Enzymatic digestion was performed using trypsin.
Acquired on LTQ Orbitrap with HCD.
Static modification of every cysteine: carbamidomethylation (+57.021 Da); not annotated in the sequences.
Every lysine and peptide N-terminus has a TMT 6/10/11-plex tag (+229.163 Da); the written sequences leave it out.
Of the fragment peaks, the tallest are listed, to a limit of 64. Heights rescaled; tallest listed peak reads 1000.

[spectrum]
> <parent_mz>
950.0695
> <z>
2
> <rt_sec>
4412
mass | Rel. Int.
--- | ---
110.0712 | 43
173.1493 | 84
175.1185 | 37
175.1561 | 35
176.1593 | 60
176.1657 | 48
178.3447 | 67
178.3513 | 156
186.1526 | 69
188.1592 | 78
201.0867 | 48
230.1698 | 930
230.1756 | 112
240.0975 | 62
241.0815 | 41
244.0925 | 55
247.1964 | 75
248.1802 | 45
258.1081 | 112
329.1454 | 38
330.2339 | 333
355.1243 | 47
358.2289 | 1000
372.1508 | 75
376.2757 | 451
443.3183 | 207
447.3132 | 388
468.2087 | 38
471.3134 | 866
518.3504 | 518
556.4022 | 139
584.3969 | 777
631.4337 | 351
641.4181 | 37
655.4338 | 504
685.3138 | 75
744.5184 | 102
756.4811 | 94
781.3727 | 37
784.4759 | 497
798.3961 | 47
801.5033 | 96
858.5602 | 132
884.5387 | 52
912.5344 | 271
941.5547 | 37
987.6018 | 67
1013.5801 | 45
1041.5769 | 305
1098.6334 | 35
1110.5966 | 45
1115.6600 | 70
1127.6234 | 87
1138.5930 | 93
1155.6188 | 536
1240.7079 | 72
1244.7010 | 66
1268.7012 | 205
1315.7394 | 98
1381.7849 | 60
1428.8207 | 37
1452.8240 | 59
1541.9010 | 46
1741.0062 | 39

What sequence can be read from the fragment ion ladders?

With a charge of 2+, the precursor at m/z 950.0695 amounts to 1898.124 Da as a neutral molecule.

y ladder, starting at 19.018 for water plus a proton, read from the C-terminus:
y1 376.2757: +357.2579 = K(+229.16)
y2 447.3132: +71.0375 = A
y3 518.3504: +71.0372 = A
y4 631.4337: +113.0833 = L/I
y5 744.5184: +113.0847 = L/I
y6 858.5602: +114.0418 = N
y7 987.6018: +129.0416 = E
y8 1115.6600: +128.0582 = Q
y9 1244.7010: +129.0410 = E
y10 1315.7394: +71.0384 = A
y11 1428.8207: +113.0813 = L/I
y12 1541.9010: +113.0803 = L/I
Last y ion to MH+: 357.23 = Q with the terminal +229.16

b series, N-terminal end first, starting from the mass of a proton (1.007):
b1 358.2289: +357.2216 = Q with the terminal +229.16
b2 471.3134: +113.0845 = L/I
b3 584.3969: +113.0835 = L/I
b4 655.4338: +71.0369 = A
b5 784.4759: +129.0421 = E
b6 912.5344: +128.0585 = Q
b7 1041.5769: +129.0425 = E
b8 1155.6188: +114.0419 = N
b9 1268.7012: +113.0824 = L/I
b10 1381.7849: +113.0837 = L/I
b11 1452.8240: +71.0391 = A
Gap between the last b ion and the whole peptide (MH+, less water): 428.30 = a gap that could be A + K(+229.16)

Result: QLLAEQENIIAAK, 1898.124 Da (calculated). The steps do not tell L from I, so the letters chosen there are not shown by the ladders.

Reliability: confident, 99%
Labelled peaks: 201.0867 int(AE), 230.1698 tag ion, 240.0975 int(EQ-H2O), 244.0925 int(EN), 258.1081 int(EQ), 329.1454 int(AEQ), 330.2339 a1+, 358.2289 b1+, 372.1508 int(QEN), 376.2757 y1+, 443.3183 a2+, 447.3132 y2+, 471.3134 b2+, 518.3504 y3+, 556.4022 a3+, 584.3969 b3+, 631.4337 y4+, 655.4338 b4+, 744.5184 y5+, 756.4811 a5+, 784.4759 b5+, 858.5602 y6+, 884.5387 a6+, 912.5344 b6+, 941.5547 prec-NH3++, 987.6018 y7+, 1013.5801 a7+, 1041.5769 b7+, 1098.6334 y8-NH3+, 1115.6600 y8+, 1127.6234 a8+, 1138.5930 b8-NH3+, 1155.6188 b8+, 1240.7079 a9+, 1244.7010 y9+, 1268.7012 b9+, 1315.7394 y10+, 1381.7849 b10+, 1428.8207 y11+, 1452.8240 b11+, 1541.9010 y12+